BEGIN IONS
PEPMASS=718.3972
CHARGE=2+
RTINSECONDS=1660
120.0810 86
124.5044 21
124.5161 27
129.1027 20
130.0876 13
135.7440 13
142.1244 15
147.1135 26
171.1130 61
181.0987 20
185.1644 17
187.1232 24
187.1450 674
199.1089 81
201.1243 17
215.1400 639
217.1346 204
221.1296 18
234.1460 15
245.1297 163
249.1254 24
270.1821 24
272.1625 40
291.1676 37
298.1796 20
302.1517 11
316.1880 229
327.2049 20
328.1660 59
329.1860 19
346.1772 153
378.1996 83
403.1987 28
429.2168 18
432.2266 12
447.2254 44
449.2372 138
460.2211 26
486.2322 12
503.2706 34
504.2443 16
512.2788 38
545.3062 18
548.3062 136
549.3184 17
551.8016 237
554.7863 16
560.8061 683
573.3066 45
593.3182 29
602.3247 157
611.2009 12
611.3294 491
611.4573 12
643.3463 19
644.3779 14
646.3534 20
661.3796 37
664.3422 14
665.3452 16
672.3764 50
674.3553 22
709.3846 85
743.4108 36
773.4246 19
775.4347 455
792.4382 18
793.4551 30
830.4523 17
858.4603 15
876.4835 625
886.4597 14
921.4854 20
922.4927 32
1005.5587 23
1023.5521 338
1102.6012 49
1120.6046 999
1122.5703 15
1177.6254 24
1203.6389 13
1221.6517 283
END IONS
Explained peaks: 120.08 -> F immonium | 129.10 -> y1-H2O | 130.09 -> y1-NH3 | 147.11 -> y1 | 171.11 -> internal-GI | 181.10 -> internal-TP-H2O | 187.15 -> a2 | 199.11 -> internal-TP | 215.14 -> b2 | 217.13 -> internal-PF-CO | 221.13 -> internal-FT-CO | 234.15 -> y2 | 245.13 -> internal-PF | 249.13 -> internal-FT | 270.18 -> internal-GIV | 291.17 -> y3 | 298.18 -> b3-H2O | 316.19 -> b3 | 328.17 -> internal-TPF-H2O | 329.19 -> internal-TGGI | 346.18 -> internal-TPF | 378.20 -> y4 | 403.20 -> internal-PFTG | 447.23 -> internal-TPFT | 449.24 -> y5 | 460.22 -> internal-PFTGG | 503.27 -> y11-H2O^2+ | 512.28 -> y11^2+ | 548.31 -> y6 | 551.80 -> y12-H2O^2+ | 560.81 -> y12^2+ | 573.31 -> internal-PFTGGI | 602.32 -> y13-H2O^2+ | 611.33 -> y13^2+ | 643.35 -> b6-H2O | 709.38 -> prec-H2O^2+ | 775.43 -> y9 | 876.48 -> y10 | 1023.55 -> y11 | 1102.60 -> y12-H2O | 1120.60 -> y12 | 1203.64 -> y13-H2O | 1221.65 -> y13
Candidate: TITPFTGGIVASGSK [0.99]
Modifications: none; Error: +5.6 ppm; Intensity explained: 90%; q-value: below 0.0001; Species: Methanococcus maripaludis; Neutral mass: 1434.780 Da; Order not fixed by the main ion series: T1-I2, G7-I9
Likely interfering peptide: LVNWEKVENFR (2+, m/z 717.39): 327.20 -> b3 | 664.34 -> y5 | 792.44 -> y6 | 921.49 -> y7

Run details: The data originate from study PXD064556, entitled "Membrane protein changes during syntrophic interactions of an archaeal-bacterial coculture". Organisms in this study: Nitratidesulfovibrio vulgaris str. Hildenborough and Methanococcus maripaludis S2. Protein cleavage by trypsin. The instrument in this experiment was Orbitrap Exploris 480; ions were fragmented by HCD.